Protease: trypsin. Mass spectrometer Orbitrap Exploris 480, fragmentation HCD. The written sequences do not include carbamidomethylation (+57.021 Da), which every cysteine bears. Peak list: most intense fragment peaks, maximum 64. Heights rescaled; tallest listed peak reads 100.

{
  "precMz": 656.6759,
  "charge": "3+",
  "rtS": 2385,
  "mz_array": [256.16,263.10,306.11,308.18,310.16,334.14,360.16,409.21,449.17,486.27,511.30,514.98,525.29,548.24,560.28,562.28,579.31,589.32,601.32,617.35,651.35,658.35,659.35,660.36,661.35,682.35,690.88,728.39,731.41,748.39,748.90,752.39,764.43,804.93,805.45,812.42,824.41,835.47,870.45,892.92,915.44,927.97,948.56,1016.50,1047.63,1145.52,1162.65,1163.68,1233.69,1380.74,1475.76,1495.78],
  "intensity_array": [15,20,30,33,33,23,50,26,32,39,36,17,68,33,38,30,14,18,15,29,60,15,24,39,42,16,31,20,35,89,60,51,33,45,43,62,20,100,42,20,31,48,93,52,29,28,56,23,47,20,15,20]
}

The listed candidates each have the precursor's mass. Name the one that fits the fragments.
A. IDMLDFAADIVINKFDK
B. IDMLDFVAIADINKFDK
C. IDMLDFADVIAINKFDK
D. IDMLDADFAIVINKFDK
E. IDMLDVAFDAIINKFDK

Candidate C, IDMLDFADVIAINKFDK. For the b and y ions, the match counts are 14 for A, 13 for B, 17 for C, 12 for D and 12 for E.

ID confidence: 0.99
Peak annotations:
* 835.47 = y7
* 948.56 = y8
* 748.39 = y13^2
* 651.35 = y5
* 1162.65 = y10
* 360.16 = b3
* 927.97 = y16^2
* 1233.69 = y11
* 804.93 = y14^2
* 870.45 = y15^2
* 764.43 = y6
* 449.17 = int DFAD
* 690.88 = y12^2
* 1047.63 = y9
* 617.35 = y11^2
* 409.21 = y3
* 334.14 = int DFA
* 1380.74 = y12
* 1495.78 = y13
* 263.10 = int DF
* 682.35 = y12-NH3^2